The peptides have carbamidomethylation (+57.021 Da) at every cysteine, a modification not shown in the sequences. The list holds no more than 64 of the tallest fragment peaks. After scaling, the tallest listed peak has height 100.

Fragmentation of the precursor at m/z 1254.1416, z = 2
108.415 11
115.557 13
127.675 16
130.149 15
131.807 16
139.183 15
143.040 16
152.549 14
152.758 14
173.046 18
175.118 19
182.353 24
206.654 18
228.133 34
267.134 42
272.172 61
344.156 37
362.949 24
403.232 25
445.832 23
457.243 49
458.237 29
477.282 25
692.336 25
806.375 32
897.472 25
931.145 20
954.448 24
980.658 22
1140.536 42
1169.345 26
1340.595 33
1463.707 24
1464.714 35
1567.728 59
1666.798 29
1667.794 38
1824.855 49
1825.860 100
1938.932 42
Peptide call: INTQLLGTVNLSNWFGGYAGEPR
Estimated confidence: 99%
Runners-up: none in contention
PTMs: none | Chemical formula: C113H171N31O34 | Observed mass: 2506.269 Da
Matched peaks: {"y1": 175.118, "b2": 228.133, "y2": 272.172, "int NTQ": 344.156, "b4": 457.243, "y4": 458.237, "y6": 692.336, "y8": 806.375, "y12": 1340.595, "y14": 1567.728, "y15": 1666.798, "y15 iso1": 1667.794, "y17": 1824.855, "y17 iso1": 1825.860}

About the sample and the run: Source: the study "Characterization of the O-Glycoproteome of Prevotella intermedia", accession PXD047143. Sampled organism(s): Prevotella intermedia ATCC 25611 = DSM 20706. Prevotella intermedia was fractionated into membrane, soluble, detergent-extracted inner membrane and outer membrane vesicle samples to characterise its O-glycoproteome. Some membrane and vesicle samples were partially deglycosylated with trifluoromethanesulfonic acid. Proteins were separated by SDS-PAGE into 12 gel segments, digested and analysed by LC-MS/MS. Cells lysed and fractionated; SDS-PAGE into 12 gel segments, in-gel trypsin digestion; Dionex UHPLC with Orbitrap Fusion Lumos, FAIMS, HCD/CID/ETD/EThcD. Sample conditions: strain: ATCC 25611. The proteins had been digested by trypsin. The measurements were made on Orbitrap Fusion Lumos.